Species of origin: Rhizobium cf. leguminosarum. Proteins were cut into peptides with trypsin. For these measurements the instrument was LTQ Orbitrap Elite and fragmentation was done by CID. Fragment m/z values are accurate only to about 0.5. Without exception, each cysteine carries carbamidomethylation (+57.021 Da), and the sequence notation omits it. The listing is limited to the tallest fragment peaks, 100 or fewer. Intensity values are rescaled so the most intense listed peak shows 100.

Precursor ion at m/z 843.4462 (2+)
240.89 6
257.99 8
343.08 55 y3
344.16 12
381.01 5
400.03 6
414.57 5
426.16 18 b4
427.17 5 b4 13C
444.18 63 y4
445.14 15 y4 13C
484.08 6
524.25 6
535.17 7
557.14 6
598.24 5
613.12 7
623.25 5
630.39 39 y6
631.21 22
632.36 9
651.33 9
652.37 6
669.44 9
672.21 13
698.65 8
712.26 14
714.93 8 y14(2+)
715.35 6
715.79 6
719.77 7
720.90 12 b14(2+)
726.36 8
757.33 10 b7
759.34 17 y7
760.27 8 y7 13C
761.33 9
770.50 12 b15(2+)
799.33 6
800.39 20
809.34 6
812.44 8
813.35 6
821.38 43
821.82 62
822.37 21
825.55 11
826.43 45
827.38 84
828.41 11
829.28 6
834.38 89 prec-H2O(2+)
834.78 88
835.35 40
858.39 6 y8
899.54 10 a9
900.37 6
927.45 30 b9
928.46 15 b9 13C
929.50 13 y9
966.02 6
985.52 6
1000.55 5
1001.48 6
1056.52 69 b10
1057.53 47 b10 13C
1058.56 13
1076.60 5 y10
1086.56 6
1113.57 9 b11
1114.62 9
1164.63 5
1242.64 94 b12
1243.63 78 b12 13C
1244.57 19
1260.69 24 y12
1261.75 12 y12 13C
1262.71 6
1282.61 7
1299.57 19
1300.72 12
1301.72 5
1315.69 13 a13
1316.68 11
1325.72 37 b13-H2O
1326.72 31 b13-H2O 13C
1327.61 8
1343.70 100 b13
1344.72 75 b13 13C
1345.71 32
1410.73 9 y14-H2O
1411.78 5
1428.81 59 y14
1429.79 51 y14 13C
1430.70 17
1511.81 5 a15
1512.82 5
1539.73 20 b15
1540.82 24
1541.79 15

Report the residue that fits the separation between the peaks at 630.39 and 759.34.
The match is glutamate (E): gap 128.95, residue mass 129.04.

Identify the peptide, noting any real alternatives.
TRPAPSFAVEGETPVK [99%]